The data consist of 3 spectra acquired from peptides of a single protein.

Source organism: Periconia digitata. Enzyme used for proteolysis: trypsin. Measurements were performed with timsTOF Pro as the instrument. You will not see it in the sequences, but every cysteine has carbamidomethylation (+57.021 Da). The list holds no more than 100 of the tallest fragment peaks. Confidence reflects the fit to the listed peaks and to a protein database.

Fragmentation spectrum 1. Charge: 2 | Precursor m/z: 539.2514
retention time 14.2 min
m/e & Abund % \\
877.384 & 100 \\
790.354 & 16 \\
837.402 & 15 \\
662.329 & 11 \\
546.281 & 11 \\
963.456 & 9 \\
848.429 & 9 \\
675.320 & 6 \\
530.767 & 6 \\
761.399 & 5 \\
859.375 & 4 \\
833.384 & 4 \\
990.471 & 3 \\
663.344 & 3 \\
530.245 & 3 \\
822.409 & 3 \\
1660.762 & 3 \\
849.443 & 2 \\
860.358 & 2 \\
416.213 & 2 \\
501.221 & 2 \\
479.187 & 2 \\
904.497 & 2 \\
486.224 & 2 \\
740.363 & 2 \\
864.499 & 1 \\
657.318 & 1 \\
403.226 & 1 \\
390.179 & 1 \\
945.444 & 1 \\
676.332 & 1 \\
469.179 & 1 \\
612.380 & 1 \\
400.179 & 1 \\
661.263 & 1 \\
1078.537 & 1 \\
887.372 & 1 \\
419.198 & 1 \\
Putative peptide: SISDEELER
Reliability: confident, 99%
Alternatives: none
Fragment annotation:
530.245,prec-H2O++
546.281,y4
657.318,y5-H2O
661.263,b6
675.320,y5
790.354,y6
859.375,y7-H2O
860.358,y7-NH3
877.384,y7
990.471,y8
Apparently also in the isolation window: IDSVTDEAVK (2+), giving y6 662.329, y7 761.399, y8 848.429, y9 963.456

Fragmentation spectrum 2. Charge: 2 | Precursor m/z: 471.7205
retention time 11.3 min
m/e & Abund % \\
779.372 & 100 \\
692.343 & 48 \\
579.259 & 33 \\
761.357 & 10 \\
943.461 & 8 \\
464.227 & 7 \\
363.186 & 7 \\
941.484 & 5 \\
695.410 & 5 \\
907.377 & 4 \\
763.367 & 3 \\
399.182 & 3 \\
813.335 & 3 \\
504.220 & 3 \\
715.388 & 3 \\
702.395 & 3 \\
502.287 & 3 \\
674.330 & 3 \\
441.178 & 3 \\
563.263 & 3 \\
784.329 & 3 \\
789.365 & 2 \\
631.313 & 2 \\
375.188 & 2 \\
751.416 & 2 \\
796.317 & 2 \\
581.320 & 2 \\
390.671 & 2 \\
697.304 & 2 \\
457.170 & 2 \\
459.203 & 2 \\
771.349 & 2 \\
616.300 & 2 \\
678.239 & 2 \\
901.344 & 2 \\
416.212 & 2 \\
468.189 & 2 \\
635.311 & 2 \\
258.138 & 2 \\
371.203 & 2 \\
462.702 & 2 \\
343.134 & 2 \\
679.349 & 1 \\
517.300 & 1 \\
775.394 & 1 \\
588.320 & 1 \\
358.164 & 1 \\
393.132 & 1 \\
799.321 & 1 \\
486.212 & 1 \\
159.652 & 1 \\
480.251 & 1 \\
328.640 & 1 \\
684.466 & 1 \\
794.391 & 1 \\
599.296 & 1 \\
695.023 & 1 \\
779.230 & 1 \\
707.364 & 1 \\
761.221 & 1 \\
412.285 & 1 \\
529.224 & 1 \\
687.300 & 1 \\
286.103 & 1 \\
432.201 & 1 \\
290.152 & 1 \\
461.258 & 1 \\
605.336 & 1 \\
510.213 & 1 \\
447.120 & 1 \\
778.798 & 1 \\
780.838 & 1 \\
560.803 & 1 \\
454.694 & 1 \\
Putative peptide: YSIDTSEK
Reliability: confident, 99%
Alternatives: none
Fragment annotation:
363.186,y3
579.259,y5
674.330,y6-H2O
692.343,y6
761.357,y7-H2O
779.372,y7

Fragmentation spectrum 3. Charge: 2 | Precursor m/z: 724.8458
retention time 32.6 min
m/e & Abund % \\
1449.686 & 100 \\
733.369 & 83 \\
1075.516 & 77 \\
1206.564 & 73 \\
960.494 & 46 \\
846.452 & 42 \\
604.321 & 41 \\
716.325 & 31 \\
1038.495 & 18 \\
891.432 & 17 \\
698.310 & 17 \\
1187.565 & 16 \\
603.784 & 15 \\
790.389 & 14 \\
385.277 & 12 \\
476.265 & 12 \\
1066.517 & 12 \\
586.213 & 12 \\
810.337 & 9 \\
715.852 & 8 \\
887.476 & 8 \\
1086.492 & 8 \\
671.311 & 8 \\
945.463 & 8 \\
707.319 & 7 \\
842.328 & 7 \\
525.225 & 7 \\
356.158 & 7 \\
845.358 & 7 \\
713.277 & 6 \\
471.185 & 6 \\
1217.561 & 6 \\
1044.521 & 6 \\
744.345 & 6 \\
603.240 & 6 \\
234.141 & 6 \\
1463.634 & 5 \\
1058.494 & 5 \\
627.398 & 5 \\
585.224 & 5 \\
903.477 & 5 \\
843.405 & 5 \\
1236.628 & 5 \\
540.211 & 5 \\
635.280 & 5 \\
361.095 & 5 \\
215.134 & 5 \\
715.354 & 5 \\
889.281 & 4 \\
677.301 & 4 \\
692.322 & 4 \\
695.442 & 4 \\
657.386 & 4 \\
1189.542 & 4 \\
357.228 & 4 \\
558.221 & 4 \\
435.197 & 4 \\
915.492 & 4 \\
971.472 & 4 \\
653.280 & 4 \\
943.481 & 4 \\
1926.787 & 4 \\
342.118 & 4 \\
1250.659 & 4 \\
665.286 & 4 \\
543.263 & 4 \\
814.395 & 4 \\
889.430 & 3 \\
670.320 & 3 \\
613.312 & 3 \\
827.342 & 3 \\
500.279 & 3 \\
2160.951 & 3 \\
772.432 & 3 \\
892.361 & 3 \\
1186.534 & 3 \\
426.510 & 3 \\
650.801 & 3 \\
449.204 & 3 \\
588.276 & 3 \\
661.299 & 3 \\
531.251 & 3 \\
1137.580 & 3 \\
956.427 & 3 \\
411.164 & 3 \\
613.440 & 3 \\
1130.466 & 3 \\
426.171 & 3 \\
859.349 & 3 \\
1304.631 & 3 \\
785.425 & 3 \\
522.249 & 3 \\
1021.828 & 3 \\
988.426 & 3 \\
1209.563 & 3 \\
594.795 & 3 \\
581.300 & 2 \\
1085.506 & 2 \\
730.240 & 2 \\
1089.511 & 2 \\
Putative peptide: EIMDNIEQELSK
Reliability: confident, 99%
Alternatives: none
Fragment annotation:
215.134,a2
234.141,y2
356.158,b3-H2O
471.185,b4-H2O
476.265,y4
585.224,b5-H2O
586.213,b5-NH3
603.240,b5
603.784,y10++
604.321,y5
698.310,b6-H2O
715.354,y6-H2O
715.852,prec-H2O++
716.325,b6
733.369,y6
827.342,b7-H2O
845.358,b7
846.452,y7
943.481,y8-NH3
960.494,y8
1058.494,y9-NH3
1075.516,y9
1189.542,y10-NH3
1206.564,y10

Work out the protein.
Uncharacterized protein (PDIGIT_LOCUS14727, A0A9W4UT20).

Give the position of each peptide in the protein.
YSIDTSEK (91-98), SISDEELER (99-107), EIMDNIEQELSK (273-284).

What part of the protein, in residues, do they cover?
5% coverage, from 29 of 585 residues.